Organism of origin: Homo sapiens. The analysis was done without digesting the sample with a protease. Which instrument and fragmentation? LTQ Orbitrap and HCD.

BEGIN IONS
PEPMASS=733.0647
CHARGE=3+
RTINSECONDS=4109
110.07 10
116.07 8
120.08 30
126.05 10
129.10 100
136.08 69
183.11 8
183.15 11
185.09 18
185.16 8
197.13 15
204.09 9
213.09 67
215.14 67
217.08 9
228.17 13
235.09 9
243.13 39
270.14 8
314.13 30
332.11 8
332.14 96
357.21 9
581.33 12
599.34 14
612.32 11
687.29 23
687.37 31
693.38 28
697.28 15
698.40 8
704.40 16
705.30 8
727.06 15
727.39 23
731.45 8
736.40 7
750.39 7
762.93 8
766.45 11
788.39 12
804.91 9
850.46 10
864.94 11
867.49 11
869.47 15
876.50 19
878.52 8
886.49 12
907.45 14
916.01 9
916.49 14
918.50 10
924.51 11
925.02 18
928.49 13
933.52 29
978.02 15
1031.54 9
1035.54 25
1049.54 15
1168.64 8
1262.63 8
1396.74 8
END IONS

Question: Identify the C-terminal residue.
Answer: Threonine, i.e. T.

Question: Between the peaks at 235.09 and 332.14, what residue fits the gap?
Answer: Gap of 97.05 observed, consistent with residue mass 97.05 for proline (P).

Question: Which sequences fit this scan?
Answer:
1. EIVKEVSTYIKKIGYNPDT: secure, 99%

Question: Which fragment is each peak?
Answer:
mz,ion
136.08,imm Y
185.09,internal PD-CO
213.09,internal PD
215.14,a2
217.08,y2-H2O
228.17,internal VK
235.09,y2
243.13,b2
314.13,y3-H2O
332.14,y3
357.21,internal VKE
581.33,b5-H2O
599.34,b5
698.40,b6
727.06,p-H2O^3
727.39,p-NH3^3
750.39,y13^2
766.45,b13^2
867.49,b15-H2O^2
869.47,b8-NH3
876.50,b15^2
886.49,b8
907.45,y8
924.51,b16-H2O^2
925.02,b16-NH3^2
928.49,y16^2
933.52,b16^2
978.02,y17^2
1031.54,b9-H2O
1035.54,y9
1049.54,b9

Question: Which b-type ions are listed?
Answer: b2, b5, b6, b8, b9, b13, b15 and b16.

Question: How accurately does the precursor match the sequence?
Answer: Calculated m/z: 733.0632; error: +2.0 ppm.

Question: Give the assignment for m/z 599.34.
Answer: m/z 599.34: b5, the first 5 residues (EIVKE), charge 1+.

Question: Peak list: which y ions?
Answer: y2, y3, y8, y9, y13, y16 and y17.